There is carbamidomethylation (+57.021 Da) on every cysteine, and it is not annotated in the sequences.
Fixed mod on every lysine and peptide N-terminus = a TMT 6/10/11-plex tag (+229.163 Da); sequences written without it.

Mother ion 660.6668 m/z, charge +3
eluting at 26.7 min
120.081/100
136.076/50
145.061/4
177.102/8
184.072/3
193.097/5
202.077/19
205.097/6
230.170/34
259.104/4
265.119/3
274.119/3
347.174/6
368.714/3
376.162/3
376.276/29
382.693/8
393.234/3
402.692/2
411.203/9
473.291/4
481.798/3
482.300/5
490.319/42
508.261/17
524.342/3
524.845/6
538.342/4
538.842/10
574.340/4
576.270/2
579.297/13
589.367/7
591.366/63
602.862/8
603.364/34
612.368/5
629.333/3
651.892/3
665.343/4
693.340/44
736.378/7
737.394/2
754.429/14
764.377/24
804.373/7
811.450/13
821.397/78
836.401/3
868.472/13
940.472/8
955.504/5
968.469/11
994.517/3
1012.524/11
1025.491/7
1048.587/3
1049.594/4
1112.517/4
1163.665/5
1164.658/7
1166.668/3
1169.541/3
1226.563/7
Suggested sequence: YDANAGFGSGGYTNK - firm, 99%
PTMs: only the fixed ones; Theoretical neutral mass: 1978.9790 Da; Error: -0.2 ppm; Explained intensity: 79%
Marked peaks:
120.08 → immonium F
136.08 → immonium Y
145.06 → internal GS
177.10 → internal GF-CO
205.10 → internal GF
230.17 → tag ion
259.10 → internal GSGG
265.12 → internal YT
368.71 → y4-H2O(2+)
376.28 → y1
393.23 → b1
473.29 → y2-NH3
490.32 → y2
508.26 → b2
574.34 → y3-NH3
579.30 → b3
591.37 → y3
665.34 → a4
693.34 → b4
736.38 → a5
754.43 → y4
764.38 → b5
804.37 → b6-NH3
811.45 → y5
821.40 → b6
868.47 → y6
940.47 → a7
955.50 → y7
968.47 → b7
994.52 → y8-H2O
1012.52 → y8
1025.49 → b8
1112.52 → b9
1169.54 → b10
1226.56 → b11

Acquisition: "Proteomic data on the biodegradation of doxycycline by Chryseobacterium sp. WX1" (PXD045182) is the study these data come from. Derived from Chryseobacterium sp. P567. Sample conditions: strain: WX1; material: cells; time: 24 h; medium: doxycycline degradation medium. The peptides come from proteins digested with trypsin. Spectra from Orbitrap Exploris 480, fragmentation method HCD.